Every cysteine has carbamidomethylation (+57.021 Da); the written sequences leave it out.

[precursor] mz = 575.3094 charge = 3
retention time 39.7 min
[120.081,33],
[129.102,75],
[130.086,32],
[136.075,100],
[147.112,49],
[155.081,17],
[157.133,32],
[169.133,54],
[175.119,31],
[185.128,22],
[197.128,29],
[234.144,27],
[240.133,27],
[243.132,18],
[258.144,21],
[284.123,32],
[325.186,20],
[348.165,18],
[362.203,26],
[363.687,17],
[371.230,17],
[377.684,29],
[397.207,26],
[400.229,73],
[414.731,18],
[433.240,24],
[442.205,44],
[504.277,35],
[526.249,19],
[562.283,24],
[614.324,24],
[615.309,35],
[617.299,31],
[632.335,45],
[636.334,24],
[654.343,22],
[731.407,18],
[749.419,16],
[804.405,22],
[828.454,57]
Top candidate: EKLPGELEPVQAAQSK, probability 0.99
PTMs: none
Matched intensity: 63%
Bonds covered: 11 of 15
Source protein: Eukaryotic translation initiation factor 3 subunit G (Eif3g, Q9Z1D1)
Location: 194-209
Peak assignments:
[120.081,33] none,
[129.102,75] y1-H2O,
[130.086,32] y1-NH3,
[136.075,100] none,
[147.112,49] y1,
[155.081,17] internal-PG,
[157.133,32] none,
[169.133,54] internal-PV-CO,
[175.119,31] none,
[185.128,22] none,
[197.128,29] internal-PV,
[234.144,27] y2,
[240.133,27] b2-H2O,
[243.132,18] internal-EL,
[258.144,21] b2,
[284.123,32] internal-PGE,
[325.186,20] internal-PVQ,
[348.165,18] none,
[362.203,26] y3,
[363.687,17] none,
[371.230,17] b3,
[377.684,29] none,
[397.207,26] internal-LPGE,
[400.229,73] none,
[414.731,18] y8(2+),
[433.240,24] y4,
[442.205,44] none,
[504.277,35] y5,
[526.249,19] internal-PGELE,
[562.283,24] none,
[614.324,24] y6-H2O,
[615.309,35] y6-NH3,
[617.299,31] none,
[632.335,45] y6,
[636.334,24] b6-H2O,
[654.343,22] b6,
[731.407,18] y7,
[749.419,16] b7-H2O,
[804.405,22] none,
[828.454,57] y8

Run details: Species: Mus musculus. Lysis in urea/thiourea/SDS buffer, DTT reduction, IAM alkylation, trypsin digestion; high-pH reversed-phase fractionation into five fractions; Ultimate 3000 nanoLC with Q Exactive HF data-dependent MS/MS. Experimental condition: material: male germ cells; fraction: fraction 1. Digestion of the proteins employed trypsin. Spectra were recorded on Q Exactive HF using HCD fragmentation.